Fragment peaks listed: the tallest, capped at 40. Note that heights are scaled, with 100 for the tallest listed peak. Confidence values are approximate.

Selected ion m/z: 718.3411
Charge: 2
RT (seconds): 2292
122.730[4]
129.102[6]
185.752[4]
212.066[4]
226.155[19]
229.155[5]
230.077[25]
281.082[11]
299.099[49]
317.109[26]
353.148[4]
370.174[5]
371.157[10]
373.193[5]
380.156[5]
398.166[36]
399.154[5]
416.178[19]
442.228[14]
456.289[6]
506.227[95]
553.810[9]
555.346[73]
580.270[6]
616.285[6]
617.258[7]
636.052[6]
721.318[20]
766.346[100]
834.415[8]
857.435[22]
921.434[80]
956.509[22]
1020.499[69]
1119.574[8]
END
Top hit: DNSVVSLSQPKM(+15.99)D
Reliability: secure, 99%
Modified residues: oxidation on M12; Theoretical neutral mass: 1434.6661 Da; Precursor error: +1.1 ppm; Share of listed intensity explained: 68%; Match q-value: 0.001
Fragment assignments: 281.082 is y2, 506.227 is y4, 721.318 is y6, 921.434 is y8, 1020.499 is y9, 1119.574 is y10, 230.077 is b2, 317.109 is b3, 416.178 is b4, 442.228 is y4-CH4SO, 617.258 is y5-NH3, 857.435 is y8-CH4SO, 956.509 is y9-CH4SO, 212.066 is b2-H2O, 299.099 is b3-H2O, 398.166 is b4-H2O, 399.154 is b4-NH3, 226.155 is internal-PK, 373.193 is internal-PKM(+15.99)

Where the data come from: The sample material stems from Homo sapiens. Experimental condition: strain: C1R.B*07:02; material: B-lymphoblastoid cells; genotype: transfected with HLA-B*07:02; treatment: uninfected; extract: HLA class I peptides immunopurified with W6/32 antibody; fraction: pool 3. The spectra come from peptides that were not subjected to protease digestion. The instrument used was Q Exactive.